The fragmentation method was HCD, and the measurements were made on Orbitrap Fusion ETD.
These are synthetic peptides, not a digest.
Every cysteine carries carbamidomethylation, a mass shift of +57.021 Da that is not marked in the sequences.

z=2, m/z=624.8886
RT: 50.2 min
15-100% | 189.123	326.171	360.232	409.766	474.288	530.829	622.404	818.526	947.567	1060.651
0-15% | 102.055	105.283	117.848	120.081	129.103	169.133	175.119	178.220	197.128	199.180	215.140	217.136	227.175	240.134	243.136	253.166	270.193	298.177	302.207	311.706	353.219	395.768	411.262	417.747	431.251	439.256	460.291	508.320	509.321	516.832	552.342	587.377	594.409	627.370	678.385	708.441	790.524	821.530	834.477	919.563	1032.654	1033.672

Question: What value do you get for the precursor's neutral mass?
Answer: With 1.00728 as the proton mass, (m/z − 1.00728) × 2 = 1247.763 Da.

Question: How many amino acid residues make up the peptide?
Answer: A total of 12 residues.

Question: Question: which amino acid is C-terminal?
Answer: G = glycine.

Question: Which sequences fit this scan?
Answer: LRPAALPVELLG
P(correct): 99%
Lower-ranked matches: n/a

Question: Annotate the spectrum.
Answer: 102.055 -> immonium E, 169.133 -> int. PV-CO, 189.123 -> y2, 197.128 -> int. PV, 199.180 -> int. LL-CO, 215.140 -> int. EL-CO, 227.175 -> int. LL, 240.134 -> int. PAA, 243.136 -> int. EL, 253.166 -> b2-NH3, 270.193 -> b2, 302.207 -> y3, 311.706 -> b6²⁺, 326.171 -> int. PVE, 353.219 -> int. PAAL, 360.232 -> b7²⁺, 409.766 -> b8²⁺, 431.251 -> y4, 439.256 -> int. LPVE, 474.288 -> b9²⁺, 509.321 -> b5, 530.829 -> b10²⁺, 552.342 -> int. PVELL, 587.377 -> b11²⁺, 594.409 -> a6, 622.404 -> b6, 627.370 -> y6, 790.524 -> a8, 818.526 -> b8, 919.563 -> a9, 947.567 -> b9, 1032.654 -> a10, 1033.672 -> a10 iso1, 1060.651 -> b10

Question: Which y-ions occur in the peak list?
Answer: y2, y3, y4 and y6.

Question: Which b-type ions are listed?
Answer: b2, b5, b6, b7, b8, b9, b10 and b11.

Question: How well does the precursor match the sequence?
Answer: That is an error of +2.0 ppm, since the calculated m/z is 624.8874.

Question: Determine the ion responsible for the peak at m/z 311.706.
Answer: Peak at m/z 311.706, assigned b6²⁺: the first 6 residues (LRPAAL), charge 2+.